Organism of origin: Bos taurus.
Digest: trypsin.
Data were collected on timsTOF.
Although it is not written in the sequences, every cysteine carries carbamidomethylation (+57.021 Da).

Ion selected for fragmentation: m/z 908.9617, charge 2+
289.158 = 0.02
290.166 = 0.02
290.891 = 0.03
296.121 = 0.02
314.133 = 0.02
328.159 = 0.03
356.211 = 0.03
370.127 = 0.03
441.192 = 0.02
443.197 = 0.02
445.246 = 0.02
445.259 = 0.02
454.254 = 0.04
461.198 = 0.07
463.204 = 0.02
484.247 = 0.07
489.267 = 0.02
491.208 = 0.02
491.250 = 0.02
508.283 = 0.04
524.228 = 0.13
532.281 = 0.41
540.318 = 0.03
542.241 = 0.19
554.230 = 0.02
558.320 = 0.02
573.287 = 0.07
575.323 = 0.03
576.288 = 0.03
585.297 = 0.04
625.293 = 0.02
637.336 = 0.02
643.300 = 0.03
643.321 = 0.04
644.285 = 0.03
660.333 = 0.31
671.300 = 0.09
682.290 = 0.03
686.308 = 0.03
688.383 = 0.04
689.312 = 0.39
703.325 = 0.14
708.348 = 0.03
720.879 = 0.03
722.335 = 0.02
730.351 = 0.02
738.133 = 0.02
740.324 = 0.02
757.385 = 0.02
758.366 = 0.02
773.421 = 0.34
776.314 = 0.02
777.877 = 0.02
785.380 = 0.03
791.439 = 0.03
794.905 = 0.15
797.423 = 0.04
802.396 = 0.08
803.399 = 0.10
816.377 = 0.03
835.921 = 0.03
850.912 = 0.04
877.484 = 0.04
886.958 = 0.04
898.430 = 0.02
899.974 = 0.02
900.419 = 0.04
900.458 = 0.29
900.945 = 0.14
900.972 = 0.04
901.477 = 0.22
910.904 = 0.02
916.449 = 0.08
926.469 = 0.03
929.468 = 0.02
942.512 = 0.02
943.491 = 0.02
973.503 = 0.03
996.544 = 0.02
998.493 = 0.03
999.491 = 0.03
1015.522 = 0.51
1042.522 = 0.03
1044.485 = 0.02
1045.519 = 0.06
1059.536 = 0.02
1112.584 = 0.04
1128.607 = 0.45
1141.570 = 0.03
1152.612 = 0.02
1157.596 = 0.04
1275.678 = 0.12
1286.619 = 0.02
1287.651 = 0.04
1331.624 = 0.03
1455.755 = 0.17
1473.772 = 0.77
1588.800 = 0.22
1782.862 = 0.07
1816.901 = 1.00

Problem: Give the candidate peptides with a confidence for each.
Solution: VEDPTFLNQLQSGVNR [0.99]

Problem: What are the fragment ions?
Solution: 289.158: y2, 296.121: int(DPT-H2O), 314.133: int(DPT), 441.192: b4, 445.246: y4, 461.198: int(DPTF), 484.247: int(NQLQ), 524.228: b5-H2O, 532.281: y5, 542.241: b5, 643.321: y6-NH3, 660.333: y6, 671.300: b6-H2O, 689.312: b6, 773.421: y7, 794.905: y14++, 802.396: b7, 850.912: y15-NH3++, 898.430: b8-H2O, 900.458: precursor-NH3++, 901.477: y8, 916.449: b8, 998.493: y9-NH3, 999.491: y9-NH3 iso1, 1015.522: y9, 1044.485: b9, 1128.607: y10, 1157.596: b10, 1275.678: y11, 1455.755: y13-H2O, 1473.772: y13, 1588.800: y14, 1816.901: precursor

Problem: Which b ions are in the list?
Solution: b4, b5, b6, b7, b8, b9 and b10.